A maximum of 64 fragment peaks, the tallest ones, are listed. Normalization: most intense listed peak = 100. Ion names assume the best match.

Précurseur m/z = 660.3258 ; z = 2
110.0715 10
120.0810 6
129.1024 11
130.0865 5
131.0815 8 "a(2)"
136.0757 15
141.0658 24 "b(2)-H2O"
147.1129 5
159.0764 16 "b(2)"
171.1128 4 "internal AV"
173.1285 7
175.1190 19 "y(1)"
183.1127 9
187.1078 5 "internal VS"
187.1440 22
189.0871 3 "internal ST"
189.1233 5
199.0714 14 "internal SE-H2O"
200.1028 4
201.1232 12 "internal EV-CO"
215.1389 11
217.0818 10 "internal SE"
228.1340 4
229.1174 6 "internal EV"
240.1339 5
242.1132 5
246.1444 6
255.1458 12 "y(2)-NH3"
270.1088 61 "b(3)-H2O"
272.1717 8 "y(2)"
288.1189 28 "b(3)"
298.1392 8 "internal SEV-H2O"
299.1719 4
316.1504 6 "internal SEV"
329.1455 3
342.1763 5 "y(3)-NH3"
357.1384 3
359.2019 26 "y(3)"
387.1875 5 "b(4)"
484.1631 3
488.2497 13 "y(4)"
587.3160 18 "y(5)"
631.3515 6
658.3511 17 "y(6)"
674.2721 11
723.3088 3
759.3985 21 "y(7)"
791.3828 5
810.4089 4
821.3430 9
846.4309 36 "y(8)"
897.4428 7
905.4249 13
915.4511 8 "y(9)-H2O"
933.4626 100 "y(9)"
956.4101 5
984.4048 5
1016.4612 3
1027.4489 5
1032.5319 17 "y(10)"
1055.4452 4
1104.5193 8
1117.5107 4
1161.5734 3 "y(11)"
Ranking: {"ASEVSSTAVESPR": "99%"}
Modifications: none
Formula: C53H90N16O23
Monoisotopic mass: 1318.6365 Da
Precursor mass error: +0.4 ppm
Explained intensity: 69%
Backbone bonds with an ion: 11 of 12
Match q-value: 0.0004
Order not fixed by the main ion series: A1-S2

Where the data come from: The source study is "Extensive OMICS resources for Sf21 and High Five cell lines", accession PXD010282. Organisms in this study: Spodoptera frugiperda and Trichoplusia ni. Sample details: strain: Sf21; material: cells; extract: tryptic peptides, high pH reversed-phase prefractionated; method: MaxQuant Andromeda peak list, HCD FTMS. The digestion used trypsin. Where isotope peaks gave a fragment's charge, it was converted to its singly charged m/z.